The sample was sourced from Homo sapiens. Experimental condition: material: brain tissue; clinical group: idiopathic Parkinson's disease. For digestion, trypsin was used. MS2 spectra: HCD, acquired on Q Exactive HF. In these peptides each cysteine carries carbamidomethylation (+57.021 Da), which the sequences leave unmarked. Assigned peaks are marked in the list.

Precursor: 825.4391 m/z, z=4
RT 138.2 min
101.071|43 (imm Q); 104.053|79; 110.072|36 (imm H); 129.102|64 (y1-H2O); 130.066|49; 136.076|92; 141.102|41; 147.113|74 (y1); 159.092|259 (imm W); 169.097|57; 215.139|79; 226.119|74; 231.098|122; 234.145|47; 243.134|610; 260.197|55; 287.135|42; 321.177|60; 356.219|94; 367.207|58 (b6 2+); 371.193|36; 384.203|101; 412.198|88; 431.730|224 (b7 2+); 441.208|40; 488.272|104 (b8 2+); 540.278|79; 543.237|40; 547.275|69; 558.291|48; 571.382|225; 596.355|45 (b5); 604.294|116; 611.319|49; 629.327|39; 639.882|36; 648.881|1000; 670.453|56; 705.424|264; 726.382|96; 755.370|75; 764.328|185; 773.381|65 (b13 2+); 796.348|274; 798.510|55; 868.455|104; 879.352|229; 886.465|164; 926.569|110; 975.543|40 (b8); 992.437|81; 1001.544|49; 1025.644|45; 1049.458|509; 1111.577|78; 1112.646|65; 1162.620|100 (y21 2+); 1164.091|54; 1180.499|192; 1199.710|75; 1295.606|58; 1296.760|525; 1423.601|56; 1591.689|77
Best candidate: RTPLQHELPAWSERPPTFGTPLLQEAQAK
Match confidence: 0.60
Measured neutral mass: 3297.727 Da